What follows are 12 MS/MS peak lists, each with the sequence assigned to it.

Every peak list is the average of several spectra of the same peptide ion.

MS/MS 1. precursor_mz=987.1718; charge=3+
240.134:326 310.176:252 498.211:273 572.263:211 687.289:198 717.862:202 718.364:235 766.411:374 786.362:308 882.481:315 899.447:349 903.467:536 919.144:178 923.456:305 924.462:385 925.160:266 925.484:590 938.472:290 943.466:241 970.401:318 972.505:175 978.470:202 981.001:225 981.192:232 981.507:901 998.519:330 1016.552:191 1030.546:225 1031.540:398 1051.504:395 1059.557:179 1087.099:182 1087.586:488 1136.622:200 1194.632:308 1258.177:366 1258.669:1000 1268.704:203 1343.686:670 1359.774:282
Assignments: 310.18: y2; 572.26: b6; 687.29: b7; 766.41: y7; 786.36: b8; 899.45: b9; 903.47: y8; 925.16: y26³⁺; 925.48: y26³⁺ iso1; 972.51: b19²⁺; 981.19: parent-H2O³⁺; 981.51: y18²⁺; 998.52: b10; 1016.55: y9; 1087.59: y20²⁺; 1194.63: y22²⁺; 1258.67: y24²⁺
Candidate sequences:
* ADEKGADVLVLTSGQTDN[+0.9840]KIHGTANIYK 0.90
Molecular formula: C127H207N35O46
Source protein: Uncharacterized protein YahO (yahO, P75694)
Order not fixed by the main ion series: A1-D2, E3-K4, G5-A6, L11-K19, G22-I26, Y27-K28

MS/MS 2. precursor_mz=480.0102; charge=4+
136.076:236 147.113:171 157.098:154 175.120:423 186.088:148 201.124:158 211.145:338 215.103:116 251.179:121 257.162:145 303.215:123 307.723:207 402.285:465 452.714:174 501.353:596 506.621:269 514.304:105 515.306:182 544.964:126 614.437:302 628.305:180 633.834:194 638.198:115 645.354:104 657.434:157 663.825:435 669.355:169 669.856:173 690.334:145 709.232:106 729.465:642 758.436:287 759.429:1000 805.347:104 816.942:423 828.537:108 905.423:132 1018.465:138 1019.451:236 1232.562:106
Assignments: 136.08: immonium Y; 157.10: internal GV; 175.12: y1; 186.09: b3; 215.10: internal VD; 251.18: y4²⁺; 303.22: y2; 307.72: y5²⁺; 402.29: y3; 501.35: y4; 506.62: y13³⁺; 544.96: y14³⁺; 614.44: y5; 690.33: internal PERGSY; 729.47: y6; 759.43: y13²⁺; 816.94: y14²⁺; 828.54: y7
Candidate sequences:
* AGGVDPERGSYVDIVVKR 0.99
Molecular formula: C83H137N25O27
Order not fixed by the main ion series: A1-G3, P6-Y11

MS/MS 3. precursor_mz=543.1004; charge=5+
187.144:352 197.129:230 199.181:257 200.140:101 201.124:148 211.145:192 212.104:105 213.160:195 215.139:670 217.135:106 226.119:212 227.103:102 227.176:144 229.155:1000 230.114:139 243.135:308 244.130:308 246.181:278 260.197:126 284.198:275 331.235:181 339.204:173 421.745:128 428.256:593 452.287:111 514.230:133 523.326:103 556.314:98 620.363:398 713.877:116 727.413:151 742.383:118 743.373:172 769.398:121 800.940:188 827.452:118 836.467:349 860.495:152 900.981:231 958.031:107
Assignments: 187.14: internal TI-CO; 197.13: internal TI-H2O; 199.18: internal IL-CO; 215.14: internal TI; 226.12: b3-H2O; 227.10: internal PE; 227.18: internal IL; 229.16: y2-NH3; 243.14: internal LE; 244.13: b3; 246.18: y2; 339.20: b4-H2O; 428.26: y7²⁺; 452.29: b5-H2O; 523.33: b6-H2O; 620.36: y10²⁺; 727.41: y12²⁺; 800.94: y13²⁺; 827.45: y14-H2O²⁺; 836.47: y14²⁺; 900.98: y15²⁺
Candidate sequences:
* AATILAEQLEAFVDLRDVRQPEVK 0.90
Molecular formula: C120H199N33O38
Source protein: DNA-directed RNA polymerase subunit alpha (rpoA, P0A7Z4)
Order not fixed by the main ion series: A1-T3, I4-L9, V13-D14, L15-D17, V18-E22, V23-K24

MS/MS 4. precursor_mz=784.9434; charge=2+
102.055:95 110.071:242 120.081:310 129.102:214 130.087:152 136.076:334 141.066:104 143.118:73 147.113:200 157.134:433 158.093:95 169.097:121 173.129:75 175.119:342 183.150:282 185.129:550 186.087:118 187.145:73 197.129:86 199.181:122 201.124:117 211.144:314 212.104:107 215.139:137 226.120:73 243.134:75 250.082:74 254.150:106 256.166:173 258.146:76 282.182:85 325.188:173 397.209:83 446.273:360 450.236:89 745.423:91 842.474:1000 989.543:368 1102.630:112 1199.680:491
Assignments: 120.08: immonium F; 157.13: a2; 158.09: y1-NH3; 169.10: internal PA; 175.12: y1; 183.15: internal PL-CO; 185.13: b2; 186.09: internal AN; 211.14: internal PL; 212.10: internal NP; 256.17: b3; 282.18: internal PAL; 325.19: internal NPL; 397.21: internal PALD; 446.27: y4; 450.24: b5-NH3; 745.42: y7; 842.47: y8; 989.54: y9; 1102.63: y10; 1199.68: y11
Candidate sequences:
* ALANPLFPALDSALR 0.99
Molecular formula: C72H117N19O20
Source protein: Chromosome partition protein MukE (mukE, P22524)
Order not fixed by the main ion series: A1-L2, A9-D11, S12-L14

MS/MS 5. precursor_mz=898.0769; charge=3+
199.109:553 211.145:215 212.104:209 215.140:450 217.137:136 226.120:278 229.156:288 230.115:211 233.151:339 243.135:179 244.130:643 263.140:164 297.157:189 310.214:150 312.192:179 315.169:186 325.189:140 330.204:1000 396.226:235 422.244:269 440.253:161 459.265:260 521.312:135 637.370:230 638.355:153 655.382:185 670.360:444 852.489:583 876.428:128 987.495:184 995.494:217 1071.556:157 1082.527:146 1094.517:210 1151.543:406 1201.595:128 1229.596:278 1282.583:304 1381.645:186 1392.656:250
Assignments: 215.14: y2-H2O; 233.15: y2; 312.19: y3-H2O; 325.19: internal LNP; 330.20: y3; 995.49: b9; 1082.53: b10; 1201.60: a11; 1229.60: b11; 1392.66: b12
Candidate sequences:
* ADLNPQRAESFYGGGAEGYTDYPTL 0.90
Molecular formula: C119H170N30O42
Order not fixed by the main ion series: A1-E9, G13-Y22, T24-L25

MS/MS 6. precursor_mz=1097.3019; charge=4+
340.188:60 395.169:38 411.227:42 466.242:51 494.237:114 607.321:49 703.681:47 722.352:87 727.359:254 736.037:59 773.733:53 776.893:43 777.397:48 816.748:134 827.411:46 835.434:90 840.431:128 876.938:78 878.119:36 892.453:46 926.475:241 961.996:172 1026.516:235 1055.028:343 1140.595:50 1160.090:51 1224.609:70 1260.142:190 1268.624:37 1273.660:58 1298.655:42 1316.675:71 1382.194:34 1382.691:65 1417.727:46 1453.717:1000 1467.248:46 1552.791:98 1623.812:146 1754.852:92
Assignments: 340.19: internal PLE; 395.17: b4; 411.23: internal PLEA; 466.24: a5; 494.24: b5; 607.32: b6; 703.68: b23³⁺; 722.35: b7; 727.36: y13²⁺; 736.04: b24³⁺; 773.73: b25³⁺; 776.89: y14²⁺; 777.40: y14²⁺ iso1; 816.75: b26³⁺; 827.41: b18²⁺; 835.43: b8; 840.43: b27³⁺; 876.94: b19²⁺; 878.12: b28³⁺; 892.45: b9; 962.00: b21²⁺; 1026.52: b22²⁺; 1055.03: b23²⁺; 1140.60: y10; 1160.09: b25²⁺; 1224.61: b26²⁺; 1260.14: b27²⁺; 1273.66: b14; 1316.68: b28²⁺; 1382.19: b29²⁺; 1382.69: b29²⁺ iso1; 1417.73: b30²⁺; 1453.72: y13; 1467.25: b31²⁺; 1552.79: y14; 1623.81: y15; 1754.85: y16
Candidate sequences:
* AADHVIDIGPGAGVHGGEVVAEGPLEAIMAVPESLTGQYMSGKR 0.99
Molecular formula: C190H305N53O62S2
Source protein: UvrABC system protein A (uvrA, P0A698)
Order not fixed by the main ion series: A1-H4, P10-V14, H15-E18, V20-A21, P32-S34, L35-R44

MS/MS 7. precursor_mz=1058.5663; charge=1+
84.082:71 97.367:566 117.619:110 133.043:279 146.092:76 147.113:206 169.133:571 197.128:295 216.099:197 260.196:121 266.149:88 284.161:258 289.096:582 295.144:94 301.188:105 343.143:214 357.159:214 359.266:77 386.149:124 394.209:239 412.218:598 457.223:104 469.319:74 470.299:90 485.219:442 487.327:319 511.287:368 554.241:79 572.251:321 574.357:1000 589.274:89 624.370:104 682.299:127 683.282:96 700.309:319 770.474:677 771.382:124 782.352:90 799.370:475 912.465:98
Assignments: 84.08: immonium K-NH3; 133.04: immonium C(cam); 147.11: y1; 169.13: internal PV-CO; 197.13: internal PV; 216.10: internal SQ; 260.20: y2; 266.15: internal PVS-H2O; 284.16: internal PVS; 289.10: b3; 357.16: internal C[+57.0215]PV; 359.27: y3; 386.15: b4; 412.22: internal PVSQ; 457.22: a5; 469.32: y4-H2O; 485.22: b5; 487.33: y4; 511.29: internal PVSQV; 554.24: b6-H2O; 572.25: b6; 574.36: y5; 624.37: internal PVSQVL; 682.30: b7-H2O; 683.28: b7-NH3; 700.31: b7; 770.47: y7; 771.38: a8; 782.35: b8-NH3; 799.37: b8; 912.47: b9
Candidate sequences:
* AGC[+57.0215]PVSQVLK 0.99
Molecular formula: C45H79N13O14S
Source protein: Peroxiredoxin OsmC (osmC, P0C0L2)
Order not fixed by the main ion series: A1-C3

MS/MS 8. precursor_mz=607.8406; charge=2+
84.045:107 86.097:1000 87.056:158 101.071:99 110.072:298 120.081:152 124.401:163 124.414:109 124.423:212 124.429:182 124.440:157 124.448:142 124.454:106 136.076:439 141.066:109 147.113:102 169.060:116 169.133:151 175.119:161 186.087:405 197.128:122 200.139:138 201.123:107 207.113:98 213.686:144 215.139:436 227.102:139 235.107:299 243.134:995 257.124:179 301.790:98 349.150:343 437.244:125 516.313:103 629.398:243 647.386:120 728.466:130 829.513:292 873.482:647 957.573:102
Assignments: 84.05: immonium E-H2O; 86.10: immonium L/I; 101.07: immonium Q; 169.06: b2-H2O; 175.12: y1; 516.31: y4; 629.40: y5; 728.47: y6; 829.51: y7; 957.57: y8
Candidate sequences:
* AN[+0.9840]AQTVLEVLR 0.85
* ANAQ[+0.9840]TVLEVLR 0.15
The peaks do not settle the modification site.
Molecular formula: C52H91N15O18
Source protein: Bifunctional protein TrpGD (trpGD, P00904)
Order not fixed by the main ion series: A1-A3, E8-L10

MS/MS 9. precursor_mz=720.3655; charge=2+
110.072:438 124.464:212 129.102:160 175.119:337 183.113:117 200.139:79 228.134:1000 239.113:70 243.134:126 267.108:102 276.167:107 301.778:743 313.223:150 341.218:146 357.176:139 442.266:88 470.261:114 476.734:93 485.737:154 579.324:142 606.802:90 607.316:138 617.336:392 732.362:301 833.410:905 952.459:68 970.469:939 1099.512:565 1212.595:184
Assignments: 110.07: immonium H; 175.12: y1; 200.14: a3; 228.13: b3; 239.11: internal HT; 243.13: internal LE; 267.11: internal EH; 276.17: y2; 313.22: a4; 341.22: b4; 442.27: a5; 470.26: b5; 476.73: y8-H2O²⁺; 485.74: y8²⁺; 579.32: a6; 606.80: y10²⁺; 607.32: b6; 617.34: y5; 732.36: y6; 833.41: y7; 952.46: y8-H2O; 970.47: y8; 1099.51: y9; 1212.60: y10
Candidate sequences:
* AGVLEHTDNNLTR 0.99
Molecular formula: C59H98N20O22
Order not fixed by the main ion series: A1-V3, N9-L11

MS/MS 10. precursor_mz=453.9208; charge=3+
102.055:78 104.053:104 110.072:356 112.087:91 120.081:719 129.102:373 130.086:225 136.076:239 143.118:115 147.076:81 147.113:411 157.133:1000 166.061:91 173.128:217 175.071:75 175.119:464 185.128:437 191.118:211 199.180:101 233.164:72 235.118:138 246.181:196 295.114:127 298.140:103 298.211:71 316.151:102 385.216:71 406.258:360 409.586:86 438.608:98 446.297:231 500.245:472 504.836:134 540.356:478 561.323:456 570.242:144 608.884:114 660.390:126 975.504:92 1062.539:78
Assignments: 129.10: y1-H2O; 130.09: y1-NH3; 147.11: y1; 157.13: a2; 185.13: b2; 246.18: y2; 298.14: internal DSL-H2O; 298.21: b3; 316.15: internal DSL; 446.30: y4; 561.32: y5; 660.39: y6; 975.50: y10; 1062.54: y11
Candidate sequences:
* AIISSGGNVDSLVK 0.99
Molecular formula: C58H102N16O21
Source protein: Low affinity tryptophan permease (tnaB, P23173)
Order not fixed by the main ion series: A1-I2, S5-N8, S11-L12

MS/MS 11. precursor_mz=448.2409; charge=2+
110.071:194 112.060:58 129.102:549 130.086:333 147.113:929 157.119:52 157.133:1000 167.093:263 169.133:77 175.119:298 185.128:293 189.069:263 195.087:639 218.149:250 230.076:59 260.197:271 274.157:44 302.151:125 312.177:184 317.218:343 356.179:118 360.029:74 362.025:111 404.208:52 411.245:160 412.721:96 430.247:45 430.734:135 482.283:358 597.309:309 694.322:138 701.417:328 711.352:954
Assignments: 110.07: immonium H; 157.13: a2; 175.12: y1; 185.13: b2; 230.08: internal ND; 312.18: y2; 356.18: y6²⁺; 404.21: y7-NH3²⁺; 411.25: y3; 412.72: y7²⁺; 482.28: y4; 597.31: y5; 694.32: y6-NH3; 711.35: y6
Candidate sequences:
* ALNDAVHR 0.99
Molecular formula: C37H62N14O12
Order not fixed by the main ion series: none

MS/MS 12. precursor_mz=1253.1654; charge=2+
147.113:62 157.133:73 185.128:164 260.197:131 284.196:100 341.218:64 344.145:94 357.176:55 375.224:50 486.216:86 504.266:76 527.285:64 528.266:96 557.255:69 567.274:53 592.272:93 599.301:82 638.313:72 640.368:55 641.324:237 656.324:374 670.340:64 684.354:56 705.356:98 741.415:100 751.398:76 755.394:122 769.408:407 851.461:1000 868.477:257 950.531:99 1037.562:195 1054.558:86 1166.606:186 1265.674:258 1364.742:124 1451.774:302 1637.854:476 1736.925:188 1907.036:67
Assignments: 147.11: y1; 157.13: a2; 185.13: b2; 260.20: y2; 284.20: b3; 341.22: internal AGLV; 344.15: internal VED; 357.18: internal DAGL; 375.22: y3; 504.27: y4; 528.27: b5; 592.27: internal PIHED; 599.30: b6; 638.31: b7-H2O; 641.32: y5; 656.32: b7; 705.36: internal PIHEDI; 741.42: a8; 751.40: b8-H2O; 769.41: b8; 851.46: y7; 868.48: b9; 950.53: y8; 1037.56: y9; 1054.56: b10; 1166.61: y10; 1265.67: y11; 1364.74: y12; 1451.77: y13; 1637.85: y14; 1736.93: y15; 1907.04: y17
Candidate sequences:
* AIVEDAGLVWSVVESVPIHEDIK 0.99
Molecular formula: C114H181N27O36
Order not fixed by the main ion series: A1-I2, E4-D5, P17-I18

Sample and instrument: Biological source: Escherichia coli. The peptide ions were fragmented by HCD.